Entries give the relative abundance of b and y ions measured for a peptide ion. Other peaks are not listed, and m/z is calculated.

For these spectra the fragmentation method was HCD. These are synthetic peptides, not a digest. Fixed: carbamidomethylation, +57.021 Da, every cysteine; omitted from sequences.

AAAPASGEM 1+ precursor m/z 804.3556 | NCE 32
143.081 [60] b2
150.058 [30] y1
214.119 [80] b3
279.101 [50] y2
311.171 [160] b4
336.122 [30] y3
382.208 [60] b5
423.154 [130] y4
469.241 [30] b6
494.192 [50] y5
526.262 [20] b7
591.244 [999] y6
655.305 [30] b8
662.281 [160] y7

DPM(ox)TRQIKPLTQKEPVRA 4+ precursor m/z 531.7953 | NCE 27
221.642 [111] y4^2+
246.156 [55] y2
350.211 [111] y6^2+
442.277 [999] y4
518.620 [111] b13^3+
561.635 [389] b14^3+
569.833 [389] y10^2+
571.320 [389] y5
589.020 [111] y15^3+
638.031 [111] y16^3+
649.350 [55] b11^2+
699.415 [111] y6
713.380 [166] b12^2+
777.427 [111] b13^2+
858.414 [111] b7

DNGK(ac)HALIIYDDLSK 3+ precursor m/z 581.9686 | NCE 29
147.113 [50] y1
230.077 [60] b2
234.145 [110] y2
297.635 [10] b5^2+
333.154 [10] b6^2+
347.229 [80] y3
370.677 [90] y6^2+
389.696 [50] b7^2+
427.219 [90] y7^2+
446.238 [50] b8^2+
457.204 [10] b4
462.256 [110] y4
577.283 [270] y5
594.263 [50] b5
644.351 [70] y11^2+
665.300 [190] b6
729.404 [20] y12^2+
740.346 [999] y6
757.914 [210] y13^2+
778.384 [569] b7
814.936 [20] y14^2+
853.430 [629] y7
891.468 [450] b8
966.514 [190] y8
1004.552 [60] b9
1079.598 [50] y9
1150.635 [40] y10

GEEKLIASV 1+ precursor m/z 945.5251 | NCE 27
187.071 [50] b2
276.155 [20] y3
316.114 [110] b3
444.209 [260] b4
502.324 [20] y5
557.293 [989] b5
630.419 [70] y6
670.377 [999] b6
741.414 [749] b7
759.461 [80] y7
828.446 [310] b8